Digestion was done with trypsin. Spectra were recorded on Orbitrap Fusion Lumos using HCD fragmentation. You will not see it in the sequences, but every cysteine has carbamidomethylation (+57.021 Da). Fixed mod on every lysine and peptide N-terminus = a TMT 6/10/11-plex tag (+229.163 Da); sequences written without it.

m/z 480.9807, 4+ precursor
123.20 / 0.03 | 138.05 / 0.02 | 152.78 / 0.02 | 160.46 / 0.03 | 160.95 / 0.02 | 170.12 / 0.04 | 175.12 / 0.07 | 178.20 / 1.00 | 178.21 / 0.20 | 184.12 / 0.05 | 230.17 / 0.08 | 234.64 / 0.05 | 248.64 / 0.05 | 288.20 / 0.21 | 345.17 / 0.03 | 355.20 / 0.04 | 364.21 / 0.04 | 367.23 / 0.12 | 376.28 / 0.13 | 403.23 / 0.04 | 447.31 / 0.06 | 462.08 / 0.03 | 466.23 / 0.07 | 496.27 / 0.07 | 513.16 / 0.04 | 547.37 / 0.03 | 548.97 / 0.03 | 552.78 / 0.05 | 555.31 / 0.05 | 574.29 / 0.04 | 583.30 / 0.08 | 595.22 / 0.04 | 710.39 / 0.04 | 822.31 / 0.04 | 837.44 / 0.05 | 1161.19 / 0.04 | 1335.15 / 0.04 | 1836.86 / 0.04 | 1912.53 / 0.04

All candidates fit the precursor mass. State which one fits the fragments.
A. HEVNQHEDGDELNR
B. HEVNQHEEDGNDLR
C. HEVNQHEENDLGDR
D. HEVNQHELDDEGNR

Option B: HEVNQHEEDGNDLR.

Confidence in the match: near certain, 99%
Assignments: 175.12 = y1; 288.20 = y2; 403.23 = y3; 574.29 = y5; 367.23 = b1; 184.12 = b1++; 496.27 = b2; 248.64 = b2++; 355.20 = b4++; 837.44 = b5; 230.17 = cleaved tag